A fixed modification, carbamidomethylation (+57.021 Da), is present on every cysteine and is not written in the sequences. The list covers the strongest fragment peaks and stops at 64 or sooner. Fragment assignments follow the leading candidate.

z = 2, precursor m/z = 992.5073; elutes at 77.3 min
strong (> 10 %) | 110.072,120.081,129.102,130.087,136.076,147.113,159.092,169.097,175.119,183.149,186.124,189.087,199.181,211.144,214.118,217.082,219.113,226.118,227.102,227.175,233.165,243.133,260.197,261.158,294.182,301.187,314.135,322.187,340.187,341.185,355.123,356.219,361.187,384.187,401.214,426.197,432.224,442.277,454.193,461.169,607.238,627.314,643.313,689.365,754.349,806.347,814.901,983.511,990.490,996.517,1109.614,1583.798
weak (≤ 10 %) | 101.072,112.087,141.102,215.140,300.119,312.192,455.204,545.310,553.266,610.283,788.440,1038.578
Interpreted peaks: 147.113 is y1 +K; 260.197 is y2 +L; 689.365 is y5 +NWE; 788.440 is y6 +V; 1038.578 is y8 +HL; 1109.614 is y9 +A; 217.082 is b2 +SE; 129.102 is y1-H2O; 130.087 is y1-NH3; 300.119 is b3-H2O; 189.087 is a2; 983.511 is precursor-H2O²⁺; 110.072 is imm. H; 159.092 is imm. W
Match: SETDTEVIAHLVNWELK, probability 0.70

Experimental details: The proteins were cleaved with trypsin. Spectra were acquired by HCD fragmentation; the instrument was Q Exactive HF.